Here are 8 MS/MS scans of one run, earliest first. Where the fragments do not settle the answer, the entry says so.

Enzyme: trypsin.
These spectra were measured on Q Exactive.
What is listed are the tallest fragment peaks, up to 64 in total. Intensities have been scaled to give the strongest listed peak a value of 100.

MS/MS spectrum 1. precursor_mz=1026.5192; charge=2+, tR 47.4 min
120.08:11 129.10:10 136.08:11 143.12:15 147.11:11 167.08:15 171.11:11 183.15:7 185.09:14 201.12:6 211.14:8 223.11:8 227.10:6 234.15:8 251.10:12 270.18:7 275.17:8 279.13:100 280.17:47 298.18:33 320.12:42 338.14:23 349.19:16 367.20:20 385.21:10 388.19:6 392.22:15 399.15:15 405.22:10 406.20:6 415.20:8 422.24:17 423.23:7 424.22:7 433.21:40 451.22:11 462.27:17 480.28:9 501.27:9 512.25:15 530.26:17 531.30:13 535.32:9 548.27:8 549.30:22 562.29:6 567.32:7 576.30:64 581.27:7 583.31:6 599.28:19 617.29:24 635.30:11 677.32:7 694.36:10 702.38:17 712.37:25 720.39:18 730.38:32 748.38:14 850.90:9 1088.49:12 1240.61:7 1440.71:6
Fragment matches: y1 = 147.11 | y3 = 424.22 | b2 = 211.14 | b5 = 512.25 | y1-H2O = 129.10 | a2 = 183.15 | imm. Y = 136.08
Ranked matches:
1) LPEGDVTVDINWSSLNYK picked at isotope +2 25%
Neutral mass: 2051.024 Da (M+2 peak)

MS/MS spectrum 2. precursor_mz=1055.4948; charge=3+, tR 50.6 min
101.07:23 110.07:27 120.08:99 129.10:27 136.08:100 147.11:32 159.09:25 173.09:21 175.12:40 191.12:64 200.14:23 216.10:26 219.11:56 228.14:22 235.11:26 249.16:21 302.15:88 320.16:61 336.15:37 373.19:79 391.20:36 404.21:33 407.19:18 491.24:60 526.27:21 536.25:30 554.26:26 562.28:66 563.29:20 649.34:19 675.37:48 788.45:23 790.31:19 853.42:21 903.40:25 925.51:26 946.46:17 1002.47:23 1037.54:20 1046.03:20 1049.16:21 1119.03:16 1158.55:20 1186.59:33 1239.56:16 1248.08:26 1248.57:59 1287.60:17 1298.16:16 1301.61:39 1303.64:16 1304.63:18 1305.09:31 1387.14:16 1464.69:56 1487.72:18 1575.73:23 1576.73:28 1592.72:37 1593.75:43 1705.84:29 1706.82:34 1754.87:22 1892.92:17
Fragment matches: y1 = 147.11 | y4 = 404.21 | y5 = 491.24 | y6 = 562.28 | y7 = 675.37 | y8 = 788.45 | y9 = 925.51 | y11 = 1186.59 | y12 = 1301.61 | y13 = 1464.69 | y14 = 1592.72 | y15 = 1705.84 | y15(2+) = 853.42 | y16(2+) = 946.46 | y22(2+) = 1248.08 | b2 = 219.11 | b3 = 320.16 | b4 = 391.20 | b5 = 554.26 | y1-H2O = 129.10 | y14-NH3 = 1575.73 | y22-NH3(2+) = 1239.56 | b3-H2O = 302.15 | b4-H2O = 373.19 | b5-H2O = 536.25 | b6-H2O = 649.34 | a2 = 191.12 | internal TA = 173.09 | internal SQ = 216.10 | internal AY = 235.11 | internal TAY = 336.15 | imm. Q = 101.07 | imm. H = 110.07 | imm. F = 120.08 | imm. Y = 136.08 | imm. W = 159.09 | y22(2+) 13C = 1248.57 | y14-NH3 13C = 1576.73
Ranked matches:
1) AFTAYLGSDESQWLQYDSC(pam)HLLASGAEK picked at isotope +3 85%
2) AFTAYLGSDESQ(deam)WLQYDSC(pam)HLLASGAEK picked at isotope +2 15%
Deamidation and a 13C precursor both add about 1 Da.
Explained intensity: 73%; Neutral mass: 3163.463 Da (M+3 peak)

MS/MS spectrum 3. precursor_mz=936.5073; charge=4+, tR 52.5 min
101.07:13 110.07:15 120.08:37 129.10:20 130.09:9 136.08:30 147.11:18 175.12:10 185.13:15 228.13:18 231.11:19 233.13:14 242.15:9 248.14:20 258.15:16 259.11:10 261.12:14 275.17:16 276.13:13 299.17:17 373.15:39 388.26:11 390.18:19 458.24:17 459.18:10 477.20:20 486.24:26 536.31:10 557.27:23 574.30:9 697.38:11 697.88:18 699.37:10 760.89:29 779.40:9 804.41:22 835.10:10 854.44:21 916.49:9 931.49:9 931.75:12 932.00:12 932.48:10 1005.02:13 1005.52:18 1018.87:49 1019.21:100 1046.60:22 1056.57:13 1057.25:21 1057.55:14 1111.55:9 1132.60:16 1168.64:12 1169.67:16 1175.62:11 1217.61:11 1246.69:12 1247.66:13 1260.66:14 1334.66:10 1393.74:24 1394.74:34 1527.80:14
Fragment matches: y1 = 147.11 | y2 = 275.17 | y3 = 388.26 | y9 = 1046.60 | y10 = 1175.62 | b3 = 390.18 | b5 = 574.30 | b22(2+) = 1247.66 | y1-H2O = 129.10 | y1-NH3 = 130.09 | y2-NH3 = 258.15 | b2-NH3 = 259.11 | b3-NH3 = 373.15 | b4-NH3 = 486.24 | b5-NH3 = 557.27 | a1 = 101.07 | a2 = 248.14 | precursor-NH3(4+) = 931.49 | internal NLA = 299.17 | imm. H = 110.07 | imm. F = 120.08 | precursor-NH3(4+) 13C = 931.75 | precursor-NH3(4+) 13C2 = 932.00
Ranked matches:
1) QFNLALPADELEALRPHVQITHAEPDLVSFLQK picked at isotope +3 90%
Explained intensity: 35%; Neutral mass: 3742.000 Da (M+3 peak)

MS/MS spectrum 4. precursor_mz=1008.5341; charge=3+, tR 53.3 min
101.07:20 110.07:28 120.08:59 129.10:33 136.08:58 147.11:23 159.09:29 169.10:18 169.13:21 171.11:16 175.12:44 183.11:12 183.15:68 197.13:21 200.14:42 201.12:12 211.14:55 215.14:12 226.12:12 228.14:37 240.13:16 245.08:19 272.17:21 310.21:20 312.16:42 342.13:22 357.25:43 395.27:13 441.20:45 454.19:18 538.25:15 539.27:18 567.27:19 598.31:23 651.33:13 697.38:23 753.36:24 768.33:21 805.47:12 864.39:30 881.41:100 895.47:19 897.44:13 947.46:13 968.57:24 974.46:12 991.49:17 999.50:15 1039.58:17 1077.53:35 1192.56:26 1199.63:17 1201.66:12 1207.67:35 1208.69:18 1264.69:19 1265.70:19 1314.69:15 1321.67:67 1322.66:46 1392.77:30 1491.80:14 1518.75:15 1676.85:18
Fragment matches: y1 = 147.11 | y3 = 357.25 | y7 = 805.47 | y9 = 1039.58 | y11 = 1207.67 | y12 = 1264.69 | y14 = 1392.77 | y15 = 1491.80 | y23(2+) = 1199.63 | b2 = 211.14 | b7 = 753.36 | b8 = 881.41 | b10 = 1077.53 | b11 = 1192.56 | y1-H2O = 129.10 | b8-NH3 = 864.39 | a2 = 183.15 | internal GPA = 226.12 | internal VAG = 228.14 | internal PAA = 240.13 | internal PIV = 310.21 | internal PVD = 312.16 | internal DEP = 342.13 | internal PVDE = 441.20 | internal PVDEP = 538.25 | imm. Q = 101.07 | imm. F = 120.08 | imm. Y = 136.08 | y12 13C = 1265.70
Ranked matches:
1) IPDNQGQQPVDEPIVAGGPAAYFSTLPIK picked at isotope +1 90%
Explained intensity: 56%; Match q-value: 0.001; Neutral mass: 3022.580 Da (M+1 peak)

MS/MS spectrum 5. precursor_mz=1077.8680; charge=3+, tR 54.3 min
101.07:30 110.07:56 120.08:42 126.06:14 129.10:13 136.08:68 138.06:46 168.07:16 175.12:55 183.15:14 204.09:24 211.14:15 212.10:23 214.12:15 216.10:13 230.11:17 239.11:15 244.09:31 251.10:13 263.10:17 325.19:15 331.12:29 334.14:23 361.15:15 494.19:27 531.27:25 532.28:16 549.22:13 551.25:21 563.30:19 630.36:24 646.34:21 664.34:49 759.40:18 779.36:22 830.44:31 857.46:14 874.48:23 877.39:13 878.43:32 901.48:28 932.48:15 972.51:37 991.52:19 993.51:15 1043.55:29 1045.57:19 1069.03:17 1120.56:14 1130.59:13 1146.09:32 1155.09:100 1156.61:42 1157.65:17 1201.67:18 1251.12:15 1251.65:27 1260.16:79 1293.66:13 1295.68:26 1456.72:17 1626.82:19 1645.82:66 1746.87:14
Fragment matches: y1 = 175.12 | y5 = 630.36 | y6 = 759.40 | y7 = 830.44 | y8 = 901.48 | y9 = 972.51 | y10 = 1043.55 | y15 = 1645.82 | y16 = 1746.87 | y22(2+) = 1155.09 | y24(2+) = 1260.16 | y25(2+) = 1295.68 | b2 = 251.10 | b4 = 494.19 | y20-H2O(2+) = 1069.03 | y22-H2O(2+) = 1146.09 | y24-NH3(2+) = 1251.65 | b3-H2O = 361.15 | internal PL-CO = 183.15 | internal PL = 211.14 | internal PGG = 212.10 | internal AAA = 214.12 | internal SQ = 216.10 | internal TH = 239.11 | internal QD = 244.09 | internal DF = 263.10 | internal LPGG = 325.19 | internal SQD = 331.12 | internal DFA = 334.14 | internal PGGITH = 563.30 | imm. Q = 101.07 | imm. H = 110.07 | imm. F = 120.08 | imm. Y = 136.08
Ranked matches:
1) YSQDFAPLPGGITHTPYNDLAAAAELINDR picked at isotope +1 90%
Explained intensity: 63%; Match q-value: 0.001; Neutral mass: 3230.582 Da (M+1 peak)

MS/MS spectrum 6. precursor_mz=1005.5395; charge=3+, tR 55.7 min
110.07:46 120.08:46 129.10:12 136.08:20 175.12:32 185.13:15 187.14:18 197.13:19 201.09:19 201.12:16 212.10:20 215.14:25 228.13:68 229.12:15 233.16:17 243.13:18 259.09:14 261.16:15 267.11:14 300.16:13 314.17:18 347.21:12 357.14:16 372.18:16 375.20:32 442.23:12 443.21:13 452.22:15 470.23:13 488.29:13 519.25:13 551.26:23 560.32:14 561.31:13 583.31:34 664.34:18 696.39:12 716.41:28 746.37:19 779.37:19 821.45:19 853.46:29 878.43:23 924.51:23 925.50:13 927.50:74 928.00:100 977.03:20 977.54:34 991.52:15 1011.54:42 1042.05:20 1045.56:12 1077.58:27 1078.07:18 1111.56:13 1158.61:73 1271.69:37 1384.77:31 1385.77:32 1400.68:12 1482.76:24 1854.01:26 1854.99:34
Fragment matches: y1 = 175.12 | y5 = 560.32 | y7 = 716.41 | y8 = 853.46 | y9 = 924.51 | y10 = 1011.54 | y12 = 1271.69 | y13 = 1384.77 | y16(2+) = 821.45 | y18(2+) = 927.50 | y19(2+) = 977.03 | b3 = 228.13 | b4 = 375.20 | b5 = 488.29 | b7 = 746.37 | b11 = 1158.61 | b18 = 1854.01 | a4 = 347.21 | internal IA = 185.13 | internal VP = 197.13 | internal AE = 201.09 | internal SI = 201.12 | internal IE-CO = 215.14 | internal EV = 229.12 | internal FI-CO = 233.16 | internal IE = 243.13 | internal EE = 259.09 | internal FI = 261.16 | internal AEV = 300.16 | internal EIA = 314.17 | internal PDGS = 357.14 | internal IEE = 372.18 | internal EEIA = 443.21 | internal PDGSI = 470.23 | internal FIEE = 519.25 | imm. H = 110.07 | imm. F = 120.08 | y18(2+) 13C = 928.00 | y13 13C = 1385.77
Ranked matches:
1) GAVFIEEIAEVPDGSILIFSAHGVSQAVR picked at isotope +3 99%
Explained intensity: 70%; Neutral mass: 3013.597 Da (M+3 peak)

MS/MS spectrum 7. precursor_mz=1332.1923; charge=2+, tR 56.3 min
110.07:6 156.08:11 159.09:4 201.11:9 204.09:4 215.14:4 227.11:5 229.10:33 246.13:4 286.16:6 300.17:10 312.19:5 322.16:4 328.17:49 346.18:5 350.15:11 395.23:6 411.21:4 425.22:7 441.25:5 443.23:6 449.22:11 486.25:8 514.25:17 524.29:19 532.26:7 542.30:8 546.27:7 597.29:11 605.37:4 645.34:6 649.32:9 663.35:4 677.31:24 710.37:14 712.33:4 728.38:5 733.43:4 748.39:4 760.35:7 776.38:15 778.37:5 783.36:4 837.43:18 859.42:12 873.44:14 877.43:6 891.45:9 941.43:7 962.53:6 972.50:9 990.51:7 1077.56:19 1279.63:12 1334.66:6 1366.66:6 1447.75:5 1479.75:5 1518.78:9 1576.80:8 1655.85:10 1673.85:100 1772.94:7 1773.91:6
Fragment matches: y1 = 156.08 | y2 = 227.11 | y6 = 597.29 | y7 = 712.33 | y8 = 783.36 | y10 = 941.43 | y13 = 1279.63 | y14 = 1366.66 | y15 = 1479.75 | y16 = 1576.80 | y17 = 1673.85 | y17(2+) = 837.43 | y18 = 1772.94 | b2 = 215.14 | b3 = 312.19 | b4 = 443.23 | b5 = 542.30 | b6 = 728.38 | b8 = 990.51 | y17-H2O = 1655.85 | b4-H2O = 425.22 | b5-H2O = 524.29 | b6-H2O = 710.37 | b7-H2O = 873.44 | b8-H2O = 972.50 | internal PM-CO = 201.11 | internal PM = 229.10 | internal VW = 286.16 | internal WY-CO = 322.16 | internal PMV = 328.17 | internal WY = 350.15 | internal PPLS = 395.23 | internal LPMV = 441.25 | internal VWY = 449.22 | internal PMVW = 514.25 | internal WYVP = 546.27 | internal PPLSPI = 605.37 | internal PMVWY = 677.31 | internal PMVWYV = 776.38 | imm. H = 110.07 | imm. W = 159.09
Ranked matches:
1) TLPMVWYVPPLSPIQSAADAGELAH 90%
Explained intensity: 76%; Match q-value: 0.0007; Neutral mass: 2662.370 Da

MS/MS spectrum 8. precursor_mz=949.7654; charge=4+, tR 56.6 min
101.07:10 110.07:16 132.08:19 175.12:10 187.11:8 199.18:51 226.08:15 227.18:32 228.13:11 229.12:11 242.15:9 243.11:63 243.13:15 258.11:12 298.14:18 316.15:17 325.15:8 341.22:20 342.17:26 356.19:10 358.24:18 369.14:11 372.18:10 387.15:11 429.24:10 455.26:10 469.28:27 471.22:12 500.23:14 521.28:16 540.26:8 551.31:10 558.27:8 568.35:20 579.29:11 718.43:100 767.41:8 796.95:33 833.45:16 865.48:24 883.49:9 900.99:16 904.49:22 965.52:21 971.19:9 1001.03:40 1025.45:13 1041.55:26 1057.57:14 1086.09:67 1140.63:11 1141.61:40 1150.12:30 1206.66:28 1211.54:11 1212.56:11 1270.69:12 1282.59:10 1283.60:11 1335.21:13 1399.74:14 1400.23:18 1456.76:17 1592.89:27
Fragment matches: y1 = 175.12 | y6 = 718.43 | y7 = 833.45 | y8 = 904.49 | y9 = 1041.55 | y9(2+) = 521.28 | y10 = 1140.63 | y14 = 1592.89 | y14(2+) = 796.95 | y15(2+) = 865.48 | y16(2+) = 900.99 | y17(2+) = 965.52 | y18(2+) = 1001.03 | y19(2+) = 1057.57 | y20(2+) = 1086.09 | y22(2+) = 1206.66 | y23(2+) = 1270.69 | y24(2+) = 1335.21 | y26(3+) = 971.19 | b2 = 227.18 | b3 = 341.22 | b4 = 469.28 | b5 = 568.35 | b8 = 883.49 | y21-NH3(2+) = 1141.61 | b5-NH3 = 551.31 | a2 = 199.18 | internal SV = 187.11 | internal IN = 228.13 | internal VE = 229.12 | internal QL = 242.15 | internal NQ = 243.11 | internal LE = 243.13 | internal EQ = 258.11 | internal VES-H2O = 298.14 | internal VES = 316.15 | internal INQ = 356.19 | internal EEQ-H2O = 369.14 | internal LEE = 372.18 | internal EEQ = 387.15 | internal ESVL = 429.24 | internal INQV = 455.26 | internal NQVE = 471.22 | internal LEEQ = 500.23 | imm. Q = 101.07 | imm. H = 110.07
Ranked matches:
1) LINQVESVLEEQLQGLAEAHPELLVHADPVFVTR picked at isotope +2 99%
Explained intensity: 80%; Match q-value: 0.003; Neutral mass: 3795.032 Da (M+2 peak)